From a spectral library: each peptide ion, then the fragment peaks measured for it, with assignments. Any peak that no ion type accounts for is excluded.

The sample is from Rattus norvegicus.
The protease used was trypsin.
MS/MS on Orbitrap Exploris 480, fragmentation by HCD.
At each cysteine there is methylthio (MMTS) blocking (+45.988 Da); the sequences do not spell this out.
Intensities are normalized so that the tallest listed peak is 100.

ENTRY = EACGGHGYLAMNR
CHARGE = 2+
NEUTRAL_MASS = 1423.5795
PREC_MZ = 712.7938
110.071:24 immonium H,
173.092:11 a2,
175.119:15 y1,
201.087:13 b2,
289.160:8 y2,
420.200:9 y3,
481.238:36 y8^2,
491.240:21 y4,
509.746:7 y9^2,
538.257:17 y10^2,
573.189:14 a6,
583.174:9 b6-H2O,
601.185:13 b6,
612.756:40 y11^2,
648.276:17 y12^2,
658.201:7 b7,
703.796:100 precursor-H2O^2,
767.390:21 y6,
803.257:5 b8-H2O,
824.407:78 y7,
934.352:6 b9,
961.471:18 y8,
1005.390:5 b10,
1018.486:12 y9,
1075.509:18 y10,
1224.511:10 y11
END
Reliability: 0.90

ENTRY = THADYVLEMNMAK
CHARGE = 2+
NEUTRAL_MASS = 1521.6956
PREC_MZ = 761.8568
110.071:92 immonium H,
129.102:49 y1-H2O,
136.076:98 immonium Y,
147.113:40 y1,
218.150:30 y2,
239.114:100 b2,
310.152:23 b3,
634.293:26 y11-NH3^2,
711.332:22 y12^2,
753.339:20 precursor-NH3^2,
836.400:22 y7,
1213.557:29 y10,
1284.596:71 y11
END
Reliability: 0.99